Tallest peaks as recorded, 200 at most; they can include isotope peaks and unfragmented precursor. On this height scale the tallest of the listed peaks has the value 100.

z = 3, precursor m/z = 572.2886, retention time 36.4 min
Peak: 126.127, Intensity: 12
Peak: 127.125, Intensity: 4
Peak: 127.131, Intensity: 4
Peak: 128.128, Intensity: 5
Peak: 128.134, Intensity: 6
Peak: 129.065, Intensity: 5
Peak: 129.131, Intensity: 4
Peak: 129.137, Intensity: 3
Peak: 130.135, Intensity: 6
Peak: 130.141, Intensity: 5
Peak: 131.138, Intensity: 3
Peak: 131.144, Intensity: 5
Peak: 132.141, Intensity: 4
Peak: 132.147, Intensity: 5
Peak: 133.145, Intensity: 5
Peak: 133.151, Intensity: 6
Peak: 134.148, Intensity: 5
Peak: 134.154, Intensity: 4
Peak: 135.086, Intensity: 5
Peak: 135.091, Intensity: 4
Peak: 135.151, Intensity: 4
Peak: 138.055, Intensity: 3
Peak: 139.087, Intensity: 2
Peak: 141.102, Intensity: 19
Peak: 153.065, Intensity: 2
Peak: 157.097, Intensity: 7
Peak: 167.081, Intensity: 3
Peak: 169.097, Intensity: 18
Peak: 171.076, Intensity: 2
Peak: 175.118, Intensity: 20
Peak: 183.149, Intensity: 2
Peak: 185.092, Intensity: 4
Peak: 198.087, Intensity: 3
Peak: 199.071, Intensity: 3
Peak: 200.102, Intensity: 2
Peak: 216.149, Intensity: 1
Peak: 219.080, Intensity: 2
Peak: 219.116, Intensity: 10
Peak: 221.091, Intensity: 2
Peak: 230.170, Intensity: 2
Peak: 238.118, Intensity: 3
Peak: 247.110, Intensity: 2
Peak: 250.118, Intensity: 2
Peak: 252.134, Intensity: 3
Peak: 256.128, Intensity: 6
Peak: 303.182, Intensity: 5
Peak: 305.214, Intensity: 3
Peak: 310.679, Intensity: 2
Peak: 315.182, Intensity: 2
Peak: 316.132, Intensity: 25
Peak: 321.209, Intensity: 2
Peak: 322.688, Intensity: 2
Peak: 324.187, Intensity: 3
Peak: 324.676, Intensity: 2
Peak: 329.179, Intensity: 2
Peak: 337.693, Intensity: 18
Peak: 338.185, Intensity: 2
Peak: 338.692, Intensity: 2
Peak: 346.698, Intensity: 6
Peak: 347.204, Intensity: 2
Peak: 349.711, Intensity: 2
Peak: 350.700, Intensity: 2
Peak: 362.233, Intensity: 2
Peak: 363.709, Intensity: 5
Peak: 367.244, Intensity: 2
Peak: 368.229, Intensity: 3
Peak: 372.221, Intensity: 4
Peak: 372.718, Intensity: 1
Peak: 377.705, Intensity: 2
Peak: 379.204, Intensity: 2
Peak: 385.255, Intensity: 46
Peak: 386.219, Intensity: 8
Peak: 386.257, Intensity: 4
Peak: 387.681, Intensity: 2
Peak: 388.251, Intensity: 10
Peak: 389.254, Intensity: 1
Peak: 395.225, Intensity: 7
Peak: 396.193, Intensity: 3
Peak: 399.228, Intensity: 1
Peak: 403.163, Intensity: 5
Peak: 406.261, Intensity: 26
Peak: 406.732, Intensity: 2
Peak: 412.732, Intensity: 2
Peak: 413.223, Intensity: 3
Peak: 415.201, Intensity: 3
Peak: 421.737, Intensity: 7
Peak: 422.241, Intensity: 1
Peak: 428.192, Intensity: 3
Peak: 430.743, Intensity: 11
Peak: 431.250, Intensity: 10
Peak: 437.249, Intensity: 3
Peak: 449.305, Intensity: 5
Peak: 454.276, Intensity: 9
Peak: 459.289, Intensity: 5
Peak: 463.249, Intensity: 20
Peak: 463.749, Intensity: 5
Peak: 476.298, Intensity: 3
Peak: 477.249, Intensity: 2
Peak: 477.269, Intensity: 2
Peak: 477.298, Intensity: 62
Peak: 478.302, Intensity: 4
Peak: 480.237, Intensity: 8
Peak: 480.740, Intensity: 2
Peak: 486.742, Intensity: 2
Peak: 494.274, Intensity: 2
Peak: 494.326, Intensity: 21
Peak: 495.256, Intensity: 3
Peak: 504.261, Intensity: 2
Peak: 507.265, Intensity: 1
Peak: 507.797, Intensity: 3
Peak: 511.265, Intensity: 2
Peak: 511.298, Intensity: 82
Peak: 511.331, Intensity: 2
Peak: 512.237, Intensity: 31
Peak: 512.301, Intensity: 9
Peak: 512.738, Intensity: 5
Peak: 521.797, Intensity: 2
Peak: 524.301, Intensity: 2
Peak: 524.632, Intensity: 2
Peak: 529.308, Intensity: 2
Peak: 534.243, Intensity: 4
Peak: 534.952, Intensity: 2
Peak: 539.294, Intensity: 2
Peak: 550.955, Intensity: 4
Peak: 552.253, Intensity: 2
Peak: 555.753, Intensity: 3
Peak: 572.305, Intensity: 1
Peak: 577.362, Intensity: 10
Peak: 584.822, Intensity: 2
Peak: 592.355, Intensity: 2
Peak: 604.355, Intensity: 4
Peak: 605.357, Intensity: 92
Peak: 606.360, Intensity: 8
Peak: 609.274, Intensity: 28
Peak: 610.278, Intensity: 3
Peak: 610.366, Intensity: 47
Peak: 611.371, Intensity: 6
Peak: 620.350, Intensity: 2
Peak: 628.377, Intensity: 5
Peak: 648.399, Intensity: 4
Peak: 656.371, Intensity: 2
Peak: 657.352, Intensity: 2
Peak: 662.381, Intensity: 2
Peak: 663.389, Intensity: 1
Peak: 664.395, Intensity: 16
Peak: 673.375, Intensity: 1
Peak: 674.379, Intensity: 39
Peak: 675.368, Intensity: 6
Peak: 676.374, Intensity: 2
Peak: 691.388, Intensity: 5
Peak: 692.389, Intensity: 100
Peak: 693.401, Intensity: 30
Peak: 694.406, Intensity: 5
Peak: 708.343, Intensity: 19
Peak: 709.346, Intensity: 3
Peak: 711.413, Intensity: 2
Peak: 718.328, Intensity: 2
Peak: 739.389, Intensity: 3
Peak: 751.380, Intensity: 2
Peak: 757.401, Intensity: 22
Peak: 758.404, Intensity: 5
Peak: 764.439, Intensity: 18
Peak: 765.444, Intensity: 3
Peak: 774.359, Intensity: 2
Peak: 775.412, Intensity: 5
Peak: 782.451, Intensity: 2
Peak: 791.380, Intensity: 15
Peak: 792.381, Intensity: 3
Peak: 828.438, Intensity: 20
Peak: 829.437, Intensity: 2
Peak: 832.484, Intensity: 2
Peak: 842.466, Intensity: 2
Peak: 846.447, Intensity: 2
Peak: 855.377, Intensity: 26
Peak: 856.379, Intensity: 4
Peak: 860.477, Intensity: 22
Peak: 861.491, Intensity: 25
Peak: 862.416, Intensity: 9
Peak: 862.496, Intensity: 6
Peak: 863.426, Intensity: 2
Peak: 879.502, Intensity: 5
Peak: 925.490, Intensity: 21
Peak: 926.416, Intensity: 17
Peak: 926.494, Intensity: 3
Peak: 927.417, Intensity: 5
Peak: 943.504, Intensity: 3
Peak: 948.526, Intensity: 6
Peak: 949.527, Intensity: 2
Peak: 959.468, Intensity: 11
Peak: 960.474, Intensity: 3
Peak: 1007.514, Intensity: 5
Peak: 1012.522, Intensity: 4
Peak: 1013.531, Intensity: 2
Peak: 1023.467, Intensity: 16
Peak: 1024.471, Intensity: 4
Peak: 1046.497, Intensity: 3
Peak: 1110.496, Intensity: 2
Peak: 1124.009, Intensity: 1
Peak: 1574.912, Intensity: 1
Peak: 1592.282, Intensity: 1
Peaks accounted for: {"126.127": "reporter", "127.125": "reporter", "127.131": "reporter", "128.128": "reporter", "128.134": "reporter", "129.131": "reporter", "129.137": "reporter", "130.135": "reporter", "130.141": "reporter", "131.138": "reporter", "131.144": "reporter", "132.141": "reporter", "132.147": "reporter", "133.145": "reporter", "133.151": "reporter", "134.148": "reporter", "134.154": "reporter", "135.151": "reporter", "141.102": "int. PA-CO", "157.097": "int. VG", "167.081": "int. SP-H2O", "169.097": "int. PA", "175.118": "y1+", "185.092": "int. SP", "200.102": "int. AQ", "219.080": "int. AM[Oxidation]", "219.116": "int. M[Oxidation]V-CO", "238.118": "int. SPA-H2O", "247.110": "int. M[Oxidation]V", "256.128": "int. SPA", "305.214": "tag ion", "316.132": "int. PAM[Oxidation]", "367.244": "y3-H2O+", "368.229": "y3-NH3+", "379.204": "y7-H3PO4++", "385.255": "y3+", "386.257": "y3+ iso1", "396.193": "y7-CH4SO++", "403.163": "int. SPAM[Oxidation]", "406.261": "b1+", "415.201": "int. PAM[Oxidation]V", "428.192": "y7++", "449.305": "a2+", "454.276": "y4-H3PO4+", "459.289": "b2-H2O+", "463.249": "y9-H3PO4++", "463.749": "y9-H3PO4++ iso1", "477.298": "b2+", "478.302": "b2+ iso1", "480.237": "y9-CH4SO++", "480.740": "y9-CH4SO++ iso1", "511.298": "y5-H3PO4+", "512.237": "y9++", "512.301": "y5-H3PO4+ iso1", "512.738": "y9++ iso1", "534.243": "y4-H2O+", "550.955": "prec-CH4SO+++", "552.253": "y4+", "555.753": "y10++", "577.362": "a3+", "605.357": "b3+", "606.360": "b3+ iso1", "609.274": "y5+", "610.278": "y5+ iso1", "610.366": "y6-H3PO4+", "611.371": "y6-H3PO4+ iso1", "664.395": "a4+", "674.379": "b4-H2O+", "675.368": "b4-NH3+", "676.374": "b4-NH3+ iso1", "692.389": "b4+", "708.343": "y6+", "709.346": "y6+ iso1", "757.401": "y7-H3PO4+", "758.404": "y7-H3PO4+ iso1", "791.380": "y7-CH4SO+", "792.381": "y7-CH4SO+ iso1", "828.438": "y8-H3PO4+", "829.437": "y8-H3PO4+ iso1", "832.484": "a6+", "842.466": "b6-H2O+", "855.377": "y7+", "856.379": "y7+ iso1", "860.477": "b6+", "862.416": "y8-CH4SO+", "863.426": "y8-CH4SO+ iso1", "925.490": "y9-H3PO4+", "926.416": "y8+", "926.494": "y9-H3PO4+ iso1", "927.417": "y8+ iso1", "959.468": "y9-CH4SO+", "960.474": "y9-CH4SO+ iso1", "1007.514": "b7+", "1012.522": "y10-H3PO4+", "1013.531": "y10-H3PO4+ iso1", "1023.467": "y9+", "1024.471": "y9+ iso1", "1046.497": "y10-CH4SO+", "1110.496": "y10+"}
Proposed peptides:
1) [TMTpro]-TAQSPAM[Oxidation]VGS[Phospho]PIR (99%)
PTMs: a TMTpro tag on the N-terminus, oxidation on M7 and phosphorylation on S10; Chemical formula: C63[13C]7H121N18[15N]2O25PS; Theoretical neutral mass: 1713.8446 Da; Precursor mass error: -0.3 ppm; Bond coverage: 11 of 12; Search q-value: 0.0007; Species: Homo sapiens; Neutral mass: 1713.844 Da

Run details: The sample material stems from Homo sapiens. Experimental condition: run type: fraction series; extract: Fe-NTA phosphopeptide enrichment; fraction: 14. Peptides were generated by digestion with trypsin. The instrument was Orbitrap Ascend, and the fragmentation method was HCD.